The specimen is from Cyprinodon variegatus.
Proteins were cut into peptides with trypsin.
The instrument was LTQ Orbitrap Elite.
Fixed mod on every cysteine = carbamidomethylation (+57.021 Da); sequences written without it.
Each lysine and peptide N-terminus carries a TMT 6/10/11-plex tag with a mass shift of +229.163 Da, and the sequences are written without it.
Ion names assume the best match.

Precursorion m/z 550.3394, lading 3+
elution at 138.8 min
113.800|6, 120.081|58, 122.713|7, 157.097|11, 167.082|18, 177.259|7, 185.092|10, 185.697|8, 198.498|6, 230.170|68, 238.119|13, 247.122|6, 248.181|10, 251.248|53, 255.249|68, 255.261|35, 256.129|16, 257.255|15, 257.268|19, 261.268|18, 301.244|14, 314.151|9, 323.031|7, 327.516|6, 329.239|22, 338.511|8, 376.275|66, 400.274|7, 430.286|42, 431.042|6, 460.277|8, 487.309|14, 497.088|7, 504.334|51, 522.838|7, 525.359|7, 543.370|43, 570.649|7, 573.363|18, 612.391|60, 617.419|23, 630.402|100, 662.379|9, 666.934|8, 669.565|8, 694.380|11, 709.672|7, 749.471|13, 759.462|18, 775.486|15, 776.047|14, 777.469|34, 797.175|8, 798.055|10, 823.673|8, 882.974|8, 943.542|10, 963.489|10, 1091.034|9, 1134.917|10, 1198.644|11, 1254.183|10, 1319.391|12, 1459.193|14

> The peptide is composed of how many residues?
It contains 11 residues.

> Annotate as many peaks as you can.
376.275 y1, 504.334 y2, 617.419 y3, 775.486 y5, 329.239 b1, 430.286 b2, 543.370 b3, 630.402 b4, 777.469 b5, 487.309 y2-NH3, 525.359 b3-H2O, 612.391 b4-H2O, 759.462 b5-H2O, 943.542 b7-H2O, 301.244 a1, 749.471 a5, 157.097 PS-CO internal, 167.082 PS-H2O internal, 185.092 PS internal, 238.119 PSA-H2O internal, 256.129 PSA internal, 120.081 imm. F, 230.170 intact tag

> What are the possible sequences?
VTLSFPSALQK
ID confidence: 99%

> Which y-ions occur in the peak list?
y1, y2, y3 and y5.

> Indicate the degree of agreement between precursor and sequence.
The error is -0.1 ppm, given a calculated m/z of 550.3395.